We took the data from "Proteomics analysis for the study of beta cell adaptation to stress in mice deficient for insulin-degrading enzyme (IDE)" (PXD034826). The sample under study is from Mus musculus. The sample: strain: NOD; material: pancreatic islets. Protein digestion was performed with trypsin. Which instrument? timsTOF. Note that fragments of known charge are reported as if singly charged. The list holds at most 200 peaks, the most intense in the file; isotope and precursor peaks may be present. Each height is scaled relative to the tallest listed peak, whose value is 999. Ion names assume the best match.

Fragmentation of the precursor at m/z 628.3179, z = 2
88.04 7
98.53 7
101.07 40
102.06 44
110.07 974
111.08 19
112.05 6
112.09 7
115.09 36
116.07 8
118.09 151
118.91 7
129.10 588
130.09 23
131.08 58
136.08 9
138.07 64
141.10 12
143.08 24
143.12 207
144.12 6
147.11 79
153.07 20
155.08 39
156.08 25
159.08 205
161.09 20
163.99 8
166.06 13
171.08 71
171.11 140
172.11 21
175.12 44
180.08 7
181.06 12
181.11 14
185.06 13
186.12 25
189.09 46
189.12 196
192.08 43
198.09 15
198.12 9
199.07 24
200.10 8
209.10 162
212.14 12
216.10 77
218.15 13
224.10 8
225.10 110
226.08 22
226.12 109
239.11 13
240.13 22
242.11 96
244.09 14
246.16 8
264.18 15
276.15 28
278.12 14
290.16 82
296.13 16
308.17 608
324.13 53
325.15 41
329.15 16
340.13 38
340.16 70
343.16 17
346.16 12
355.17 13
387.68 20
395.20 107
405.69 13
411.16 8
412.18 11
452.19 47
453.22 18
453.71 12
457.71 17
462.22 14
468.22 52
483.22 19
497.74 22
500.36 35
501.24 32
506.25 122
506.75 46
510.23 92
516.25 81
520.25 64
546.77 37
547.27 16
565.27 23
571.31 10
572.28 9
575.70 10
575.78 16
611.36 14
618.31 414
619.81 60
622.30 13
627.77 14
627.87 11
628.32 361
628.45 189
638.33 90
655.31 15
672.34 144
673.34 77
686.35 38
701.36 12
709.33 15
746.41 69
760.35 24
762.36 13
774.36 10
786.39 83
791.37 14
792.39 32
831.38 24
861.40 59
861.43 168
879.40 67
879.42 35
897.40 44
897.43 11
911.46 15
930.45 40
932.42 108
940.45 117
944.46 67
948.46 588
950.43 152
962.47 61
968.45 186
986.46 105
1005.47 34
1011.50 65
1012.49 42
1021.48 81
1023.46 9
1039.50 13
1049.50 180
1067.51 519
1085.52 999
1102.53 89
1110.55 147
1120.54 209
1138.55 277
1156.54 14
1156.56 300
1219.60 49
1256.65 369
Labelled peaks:
y1 +V	118.09
y2 +A	189.12
y3 +S	276.15
y7	618.31
y8 +K	746.41
y9 +D	861.43
y10 +S	948.46
y11 +H	1085.52
y12 +A	1156.56
b2 +VA	171.11
b3 +H	308.17
b4 +S	395.20
b5 +D	510.23
b6 +K	638.33
b9 +PGS	879.42
b11 +TS	1067.51
b12 +A	1138.55
y10-H2O	930.45
b3-H2O	290.16
b10-H2O	962.47
b11-H2O	1049.50
b12-H2O	1120.54
a2	143.12
a12	1110.55
parent-NH3++	619.81
parent++	628.32
int. SA-CO	131.08
int. PG	155.08
int. SA	159.08
int. ST-CO	161.09
int. ST-H2O	171.08
int. AH-CO	181.11
int. ST	189.09
int. AH	209.10
int. PGS-H2O	224.10
int. HS	225.10
int. PGS	242.11
int. AHS-H2O	278.12
int. AHS	296.13
int. HSD	340.13
int. PGST	343.16
int. AHSD	411.16
int. HSDK	468.22
imm. D	88.04
imm. H	110.07
imm. H isotope	111.08
a2 isotope	144.12
Interpretation: VAHSDKPGSTSAV
Estimated confidence: 0.99
Calculated mass: 1254.6204 Da
Precursor mass error: +0.7 ppm
Share of listed intensity explained: 62%
Backbone bonds with an ion: 10 of 12
Protein match: Vesicle-associated membrane protein-associated protein A (Vapa, Q9WV55)
Species: Mus musculus
Residues whose order the peaks leave open: P7-S9